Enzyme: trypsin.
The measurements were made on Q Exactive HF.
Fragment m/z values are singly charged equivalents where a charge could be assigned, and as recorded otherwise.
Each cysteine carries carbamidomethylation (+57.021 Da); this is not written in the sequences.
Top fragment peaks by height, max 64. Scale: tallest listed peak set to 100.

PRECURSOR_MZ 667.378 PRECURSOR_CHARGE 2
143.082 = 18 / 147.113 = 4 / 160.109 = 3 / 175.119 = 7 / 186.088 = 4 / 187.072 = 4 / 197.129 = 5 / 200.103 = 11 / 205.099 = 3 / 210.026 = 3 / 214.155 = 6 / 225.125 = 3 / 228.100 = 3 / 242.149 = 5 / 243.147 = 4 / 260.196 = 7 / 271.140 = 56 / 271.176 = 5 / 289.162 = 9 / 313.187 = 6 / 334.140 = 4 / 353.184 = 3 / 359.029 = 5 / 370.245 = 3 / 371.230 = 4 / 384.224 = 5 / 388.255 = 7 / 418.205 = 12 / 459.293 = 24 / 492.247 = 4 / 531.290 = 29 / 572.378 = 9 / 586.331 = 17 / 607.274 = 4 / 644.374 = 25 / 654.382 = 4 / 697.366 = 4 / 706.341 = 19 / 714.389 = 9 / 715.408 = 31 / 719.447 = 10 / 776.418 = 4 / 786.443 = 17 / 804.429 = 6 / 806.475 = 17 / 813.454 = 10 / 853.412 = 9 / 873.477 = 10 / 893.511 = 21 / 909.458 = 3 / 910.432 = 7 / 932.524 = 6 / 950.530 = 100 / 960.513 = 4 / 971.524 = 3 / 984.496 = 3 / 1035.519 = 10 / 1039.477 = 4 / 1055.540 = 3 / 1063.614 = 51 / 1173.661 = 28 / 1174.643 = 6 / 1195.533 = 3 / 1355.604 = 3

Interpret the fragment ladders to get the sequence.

Charge 2+ and m/z 667.378 put the neutral mass of the precursor at 1332.741 Da.

Starting from water plus a proton (19.018), the y series reads from the C-terminus:
y1 147.113: +128.095 = K
y2 260.196: +113.083 = L/I
y3 388.255: +128.059 = Q
y4 459.293: +71.038 = A
y5 572.378: +113.085 = L/I
y6 719.447: +147.069 = F
y7 806.475: +87.028 = S
y8 893.511: +87.036 = S
y9 950.530: +57.019 = G
y10 1063.614: +113.084 = L/I
MH+ - last y ion: 270.13 = maybe N + R; order not shown

The b ions, taken from the N-terminus, build up from a proton (1.007):
b2 143.082: +142.075 = a mass that would fit A + A
b3 271.140: +128.058 = Q
b4 384.224: +113.084 = L/I

Result: <gap 142.075>QLGSSFLAQLK, incomplete where a mass is shown. L stands for leucine or isoleucine, which have the same mass.

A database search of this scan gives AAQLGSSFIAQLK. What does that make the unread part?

Gap 142.075 -> AA (142.074)
Whole peptide: calculated 1332.740 Da, measured 1332.741.

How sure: 99%
Assigned peaks: y9 at 950.53 | b3 at 271.14 | y10 at 1063.61 | y11-H2O at 1173.66 | y4 at 459.29 | y8 at 893.51 | b2 at 143.08 | y7 at 806.48 | internal AQ at 200.10 | y6 at 719.45 | y5 at 572.38 | y3 at 388.26 | y2 at 260.20 | internal QL-CO at 214.16 | internal AQL at 313.19 | y11-NH3 at 1174.64 | y9-H2O at 932.52 | b4 at 384.22 | internal QL at 242.15 | y1 at 147.11 | y3-NH3 at 371.23 | a3 at 243.15 | y3-H2O at 370.25